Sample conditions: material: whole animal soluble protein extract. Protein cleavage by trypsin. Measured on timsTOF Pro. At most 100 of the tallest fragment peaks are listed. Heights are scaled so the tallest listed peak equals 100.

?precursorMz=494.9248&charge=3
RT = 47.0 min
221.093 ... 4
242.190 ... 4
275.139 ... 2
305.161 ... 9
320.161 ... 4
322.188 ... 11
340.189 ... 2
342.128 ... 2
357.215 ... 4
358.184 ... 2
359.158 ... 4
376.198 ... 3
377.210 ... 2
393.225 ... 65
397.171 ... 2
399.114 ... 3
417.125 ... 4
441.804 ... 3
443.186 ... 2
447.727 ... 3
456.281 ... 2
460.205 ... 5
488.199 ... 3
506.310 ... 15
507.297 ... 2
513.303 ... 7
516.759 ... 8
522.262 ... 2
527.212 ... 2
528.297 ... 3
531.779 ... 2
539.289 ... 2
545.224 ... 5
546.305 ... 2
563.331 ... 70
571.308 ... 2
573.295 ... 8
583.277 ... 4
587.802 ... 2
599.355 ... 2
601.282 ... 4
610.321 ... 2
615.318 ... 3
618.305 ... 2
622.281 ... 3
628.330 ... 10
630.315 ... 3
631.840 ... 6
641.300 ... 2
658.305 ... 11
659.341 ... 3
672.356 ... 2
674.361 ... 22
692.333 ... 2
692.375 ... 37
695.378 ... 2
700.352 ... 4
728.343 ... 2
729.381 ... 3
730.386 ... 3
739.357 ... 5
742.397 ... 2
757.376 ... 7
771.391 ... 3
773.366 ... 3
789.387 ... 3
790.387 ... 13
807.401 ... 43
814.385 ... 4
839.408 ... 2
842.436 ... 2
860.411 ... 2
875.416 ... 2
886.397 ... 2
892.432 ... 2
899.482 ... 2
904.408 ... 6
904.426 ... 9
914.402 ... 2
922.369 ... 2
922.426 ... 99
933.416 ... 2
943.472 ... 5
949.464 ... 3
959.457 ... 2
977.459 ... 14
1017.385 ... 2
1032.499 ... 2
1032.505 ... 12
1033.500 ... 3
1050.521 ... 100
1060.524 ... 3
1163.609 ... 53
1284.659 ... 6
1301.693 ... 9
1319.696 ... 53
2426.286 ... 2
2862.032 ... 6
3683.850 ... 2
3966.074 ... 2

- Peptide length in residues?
  Its length is 13 residues.

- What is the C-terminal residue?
  Arginine, written R.

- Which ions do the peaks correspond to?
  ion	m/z
y2 +FR	322.188
y3 +A	393.225
y4 +I	506.310
y5 +G	563.331
y6 +E	692.375
y7 +D	807.401
y8 +D	922.426
y9 +K	1050.521
y10 +L	1163.609
y11 2+ +V	631.840
y12 +G	1319.696
b2 +YG	221.093
b3 +V	320.161
b9	977.459
y2-NH3	305.161
y3-NH3	376.198
y5-NH3	546.305
y6-H2O	674.361
y7-H2O	789.387
y9-H2O	1032.505
y9-NH3	1033.500
y9-H2O 2+	516.759
y12-H2O	1301.693
b6-NH3	659.341
b9-H2O	959.457
a9	949.464
int(LKD)	357.215
int(KDD)	359.158
int(DDEG)	417.125
int(VLKD)	456.281
int(KDDE)	488.199

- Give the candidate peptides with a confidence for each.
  {"YGVLKDDEGIAFR": "99%"}

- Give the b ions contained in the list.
  b2, b3 and b9.

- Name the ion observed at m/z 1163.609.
  The identity of the m/z 1163.609 peak is y10: the last 10 residues (LKDDEGIAFR), charge 1+.

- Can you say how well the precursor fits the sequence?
  The calculated m/z is 494.9244, so the error is +0.8 ppm.

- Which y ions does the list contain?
  y2, y3, y4, y5, y6, y7, y8, y9, y10, y11 and y12.